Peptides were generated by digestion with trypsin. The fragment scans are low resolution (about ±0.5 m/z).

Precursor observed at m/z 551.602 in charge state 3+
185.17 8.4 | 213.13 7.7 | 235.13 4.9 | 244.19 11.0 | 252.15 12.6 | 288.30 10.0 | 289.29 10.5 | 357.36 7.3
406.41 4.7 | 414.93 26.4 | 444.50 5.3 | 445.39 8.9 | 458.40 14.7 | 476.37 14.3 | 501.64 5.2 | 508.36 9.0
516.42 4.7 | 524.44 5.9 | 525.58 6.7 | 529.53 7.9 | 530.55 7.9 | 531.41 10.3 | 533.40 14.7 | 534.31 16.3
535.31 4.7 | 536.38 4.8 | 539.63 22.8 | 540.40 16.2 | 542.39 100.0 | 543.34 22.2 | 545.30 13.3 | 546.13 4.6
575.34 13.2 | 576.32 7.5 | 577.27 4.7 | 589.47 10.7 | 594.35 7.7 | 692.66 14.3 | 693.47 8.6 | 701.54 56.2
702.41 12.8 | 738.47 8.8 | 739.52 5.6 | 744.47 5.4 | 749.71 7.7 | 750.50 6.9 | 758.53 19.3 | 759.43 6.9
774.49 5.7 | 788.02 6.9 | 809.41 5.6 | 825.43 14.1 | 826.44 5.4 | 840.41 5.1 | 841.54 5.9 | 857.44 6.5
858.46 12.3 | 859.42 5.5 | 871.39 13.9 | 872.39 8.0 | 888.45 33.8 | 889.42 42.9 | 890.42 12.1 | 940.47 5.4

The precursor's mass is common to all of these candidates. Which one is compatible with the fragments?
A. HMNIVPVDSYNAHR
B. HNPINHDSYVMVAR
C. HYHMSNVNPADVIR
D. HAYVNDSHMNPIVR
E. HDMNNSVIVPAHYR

Choice B (HNPINHDSYVMVAR). b and y ion matches: 4 for A, 16 for B, 7 for C, 3 for D and 4 for E.

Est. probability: 99%
Peak labels: 235.13 -> b2-NH3 | 252.15 -> b2 | 288.30 -> y5²⁺ | 357.36 -> b6²⁺ | 414.93 -> b7²⁺ | 458.40 -> b8²⁺ | 476.37 -> y4 | 539.63 -> y9²⁺ or b9²⁺ | 575.34 -> y5 | 589.47 -> b10²⁺ | 701.54 -> y12²⁺ | 738.47 -> y6 | 758.53 -> y13²⁺ | 825.43 -> y7 | 826.44 -> y7 13C | 940.47 -> y8